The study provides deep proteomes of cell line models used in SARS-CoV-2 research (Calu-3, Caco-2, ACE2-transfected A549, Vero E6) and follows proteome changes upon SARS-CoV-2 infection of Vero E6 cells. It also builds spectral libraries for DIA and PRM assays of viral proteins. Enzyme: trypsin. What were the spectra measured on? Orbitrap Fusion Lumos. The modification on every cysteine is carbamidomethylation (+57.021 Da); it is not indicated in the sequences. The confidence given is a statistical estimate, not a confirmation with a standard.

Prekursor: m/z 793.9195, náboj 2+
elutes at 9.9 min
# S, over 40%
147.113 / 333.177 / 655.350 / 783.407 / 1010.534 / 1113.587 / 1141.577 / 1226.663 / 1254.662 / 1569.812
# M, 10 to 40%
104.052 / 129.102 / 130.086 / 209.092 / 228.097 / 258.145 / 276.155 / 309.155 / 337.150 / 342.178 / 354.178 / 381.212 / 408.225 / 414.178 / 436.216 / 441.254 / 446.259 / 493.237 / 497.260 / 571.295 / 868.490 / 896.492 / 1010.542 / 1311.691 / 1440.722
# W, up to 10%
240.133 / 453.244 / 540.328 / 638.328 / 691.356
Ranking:
#1 RGLNVDQLNMLGEK | 99%
Modified residues: none
Molecular formula: C66H115N21O22S
Precursor mass error: -0.1 ppm
Bond coverage: 10 of 13
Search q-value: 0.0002
Stretches of unproven order: R1-N4
Peaks accounted for: {"M immonium": 104.052, "y1-H2O": 129.102, "y1-NH3": 130.086, "y1": 147.113, "y2-H2O": 258.145, "y2": 276.155, "y3": 333.177, "b4": 441.254, "y4": 446.259, "b9-NH3++": 497.260, "b5": 540.328, "b10++": 571.295, "b6-NH3": 638.328, "b6": 655.350, "b7": 783.407, "b8": 896.492, "b9": 1010.534, "a10": 1113.587, "b10": 1141.577, "a11": 1226.663, "b11": 1254.662, "b12": 1311.691, "b13": 1440.722}